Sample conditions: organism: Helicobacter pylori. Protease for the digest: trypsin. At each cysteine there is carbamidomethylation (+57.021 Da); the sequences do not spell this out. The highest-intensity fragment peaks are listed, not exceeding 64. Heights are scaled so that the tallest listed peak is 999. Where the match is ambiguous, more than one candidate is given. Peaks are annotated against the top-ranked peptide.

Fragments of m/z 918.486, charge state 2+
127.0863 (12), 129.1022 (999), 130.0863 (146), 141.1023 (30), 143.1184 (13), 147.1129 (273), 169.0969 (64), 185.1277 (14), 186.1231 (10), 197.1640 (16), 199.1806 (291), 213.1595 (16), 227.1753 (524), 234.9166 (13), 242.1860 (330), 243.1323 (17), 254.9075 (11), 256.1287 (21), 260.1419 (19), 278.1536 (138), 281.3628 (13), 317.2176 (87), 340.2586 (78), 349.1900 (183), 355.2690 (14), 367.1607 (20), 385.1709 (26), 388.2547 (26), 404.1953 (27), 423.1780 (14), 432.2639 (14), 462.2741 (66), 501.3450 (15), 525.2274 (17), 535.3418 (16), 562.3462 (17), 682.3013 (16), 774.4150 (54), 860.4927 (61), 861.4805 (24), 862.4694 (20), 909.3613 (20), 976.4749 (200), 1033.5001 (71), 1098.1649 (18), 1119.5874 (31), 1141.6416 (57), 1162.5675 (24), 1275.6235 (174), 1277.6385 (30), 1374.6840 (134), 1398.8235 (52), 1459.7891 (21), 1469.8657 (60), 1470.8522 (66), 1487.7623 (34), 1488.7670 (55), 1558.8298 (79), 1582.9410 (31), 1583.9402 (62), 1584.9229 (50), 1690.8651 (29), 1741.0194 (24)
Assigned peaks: y1 (147.1129), y2 (278.1536), y3 (349.1900), y4 (462.2741), y8 (860.4927), b2 (227.1753), b6 (774.4150), b8 (976.4749), b9 (1033.5001), b11 (1275.6235), b12 (1374.6840), b13 (1487.7623), y1-H2O (129.1022), y1-NH3 (130.0863), y2-H2O (260.1419), a2 (199.1806), a13 (1459.7891), internal IA (185.1277), internal VI (213.1595), internal LE (243.1323), b13 13C (1488.7670)
Proposed peptide: IIDRFESN[Deamidated]GLEVIAMK
Confidence: 98%
PTMs: deamidation on N8
Molecular formula: C81H134N20O26S
Monoisotopic mass: 1834.9499 Da
Intensity explained: 69%
Backbone bonds with an ion: 9 of 15
Source protein: Nucleoside diphosphate kinase (ndk, A0A3S3CJ94)
Position in protein: 22-37
Residues whose order the peaks leave open: D3-E6, S7-N8, L10-E11